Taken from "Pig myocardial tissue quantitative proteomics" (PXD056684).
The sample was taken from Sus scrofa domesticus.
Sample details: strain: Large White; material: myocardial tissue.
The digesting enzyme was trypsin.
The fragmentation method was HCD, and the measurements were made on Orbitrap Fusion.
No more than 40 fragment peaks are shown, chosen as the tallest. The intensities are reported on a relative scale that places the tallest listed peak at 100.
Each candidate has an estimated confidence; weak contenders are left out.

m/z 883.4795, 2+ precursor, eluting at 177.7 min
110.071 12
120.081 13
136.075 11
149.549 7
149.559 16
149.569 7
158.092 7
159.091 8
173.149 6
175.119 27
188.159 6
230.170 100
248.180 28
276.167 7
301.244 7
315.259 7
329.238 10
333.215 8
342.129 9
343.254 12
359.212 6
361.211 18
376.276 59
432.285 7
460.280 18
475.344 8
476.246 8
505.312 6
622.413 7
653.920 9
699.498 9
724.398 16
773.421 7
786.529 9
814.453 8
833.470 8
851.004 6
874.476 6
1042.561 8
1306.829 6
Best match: (tmt)-IK(succ)NEIDSTLTFR (0.40); alternatively something else (0.60)
Identified fragments: immonium F = 120.08; y1-NH3+ = 158.09; y1+ = 175.12; whole tag = 230.17; a1+ = 315.26; b1+ = 343.25; y6+ = 724.40; b4+ = 814.45; p-H2O++ = 874.48; b6+ = 1042.56